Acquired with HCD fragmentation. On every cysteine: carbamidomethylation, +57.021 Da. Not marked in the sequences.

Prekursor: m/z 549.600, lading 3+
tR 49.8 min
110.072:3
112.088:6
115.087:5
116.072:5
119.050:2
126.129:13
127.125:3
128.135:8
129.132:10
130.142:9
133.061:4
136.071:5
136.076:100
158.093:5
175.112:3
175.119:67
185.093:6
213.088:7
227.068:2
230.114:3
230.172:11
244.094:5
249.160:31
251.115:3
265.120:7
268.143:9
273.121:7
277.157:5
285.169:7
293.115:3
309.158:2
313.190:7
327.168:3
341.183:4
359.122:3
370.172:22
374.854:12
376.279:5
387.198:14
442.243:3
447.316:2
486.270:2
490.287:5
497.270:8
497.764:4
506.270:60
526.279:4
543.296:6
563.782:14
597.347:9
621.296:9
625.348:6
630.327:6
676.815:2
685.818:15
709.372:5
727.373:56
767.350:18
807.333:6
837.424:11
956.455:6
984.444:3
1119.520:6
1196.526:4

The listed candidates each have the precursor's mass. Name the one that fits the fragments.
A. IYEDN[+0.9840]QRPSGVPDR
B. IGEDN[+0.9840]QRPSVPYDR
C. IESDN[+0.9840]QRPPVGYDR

Candidate A, IYEDN[+0.9840]QRPSGVPDR.

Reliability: very strong, 98%
Interpreted peaks: y1 = 175.119; y3 = 387.198; y4 = 486.270; y5 = 543.296; y6 = 630.327; y7 = 727.373; y8^2 = 442.243; y9^2 = 506.270; y10^2 = 563.782; y11^2 = 621.296; y12^2 = 685.818; y13^2 = 767.350; b2 = 277.157; y1-NH3 = 158.093; y2-NH3 = 273.121; y3-NH3 = 370.172; y7-H2O = 709.372; y9-H2O^2 = 497.270; y9-NH3^2 = 497.764; y12-H2O^2 = 676.815; a2 = 249.160; internal PS = 185.093; internal PD = 213.088; internal N[+0.9840]Q = 244.094; internal YE-CO = 265.120; internal QR = 285.169; internal YE = 293.115; internal PSGV = 341.183; internal DN[+0.9840]Q = 359.122; imm. R-NH3 = 112.088; imm. Y = 136.076